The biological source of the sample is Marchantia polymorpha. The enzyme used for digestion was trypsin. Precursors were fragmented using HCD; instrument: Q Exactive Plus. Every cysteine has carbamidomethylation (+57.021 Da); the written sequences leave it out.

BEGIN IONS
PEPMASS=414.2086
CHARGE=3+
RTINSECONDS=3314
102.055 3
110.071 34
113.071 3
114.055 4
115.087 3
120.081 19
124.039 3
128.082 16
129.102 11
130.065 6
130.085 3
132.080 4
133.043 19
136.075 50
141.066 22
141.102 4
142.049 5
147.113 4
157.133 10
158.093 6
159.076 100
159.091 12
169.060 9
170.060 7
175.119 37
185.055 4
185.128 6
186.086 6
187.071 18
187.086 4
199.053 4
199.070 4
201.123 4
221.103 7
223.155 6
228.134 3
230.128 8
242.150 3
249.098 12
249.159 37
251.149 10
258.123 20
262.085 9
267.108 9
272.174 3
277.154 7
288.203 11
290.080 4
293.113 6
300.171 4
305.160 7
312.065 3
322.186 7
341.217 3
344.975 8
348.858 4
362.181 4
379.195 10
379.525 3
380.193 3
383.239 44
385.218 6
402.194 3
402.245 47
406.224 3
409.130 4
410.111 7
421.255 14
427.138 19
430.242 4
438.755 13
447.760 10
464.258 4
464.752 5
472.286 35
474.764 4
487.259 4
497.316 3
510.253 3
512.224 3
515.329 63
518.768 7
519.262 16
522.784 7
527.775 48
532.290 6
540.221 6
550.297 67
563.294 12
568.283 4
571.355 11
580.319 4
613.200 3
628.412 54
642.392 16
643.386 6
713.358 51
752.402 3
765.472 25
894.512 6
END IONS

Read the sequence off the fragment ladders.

The precursor ion at m/z 414.2086 carries charge 3+, so its neutral mass is 1239.604 Da.

y fragments, read from the C-terminus, starting with one water and one proton (19.018):
y1 175.119: +156.101 = R
y2 288.203: +113.084 = L/I
y3 402.245: +114.042 = N
y4 515.329: +113.084 = L/I
y5 628.412: +113.083 = L/I
y6 765.472: +137.060 = H
y7 894.512: +129.040 = E
What is left from the last y ion to MH+: 346.10 = a gap that fits C(+57.02) + W (order open)

b ladder as read from the N-terminus, with a proton (1.007) as the base:
b? 187.071: +186.064 = a gap that fits W, or A + D, or E + G (order open)
b? 613.200: +426.129 = a stretch of undetermined residues

Between the cleavages of b 187.071 and y 894.512, by the precursor mass: 160.04 = C(+57.02)

From these steps alone: [gap 186.064]CEHLLNLR. Each L may be isoleucine.

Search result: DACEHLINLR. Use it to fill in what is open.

Gap 186.064 -> DA (186.064)
Whole peptide: calculated 1239.603 Da, measured 1239.604.

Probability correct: 0.99
Fragment annotation:
159.08 a2
515.33 y4
628.41 y5
527.78 y8++
402.25 y3
383.24 y6++
175.12 y1
110.07 H immonium
765.47 y6
133.04 C(cam) immonium
427.14 CEH internal
187.07 b2
519.26 y8-NH3++
438.76 y7-H2O++
249.10 EH-H2O internal
563.29 y9++
288.20 y2
251.15 HL internal
447.76 y7++
262.09 CE-CO internal
169.06 b2-H2O
267.11 EH internal
518.77 y8-H2O++
385.22 y3-NH3
158.09 y1-NH3
894.51 y7
540.22 CEHL internal
223.16 HL-CO internal
362.18 EHL-H2O internal
409.13 CEH-H2O internal
290.08 CE internal
341.22 LIN internal
102.06 E immonium
613.20 b5
228.13 IN internal
497.32 y4-H2O
380.19 EHL internal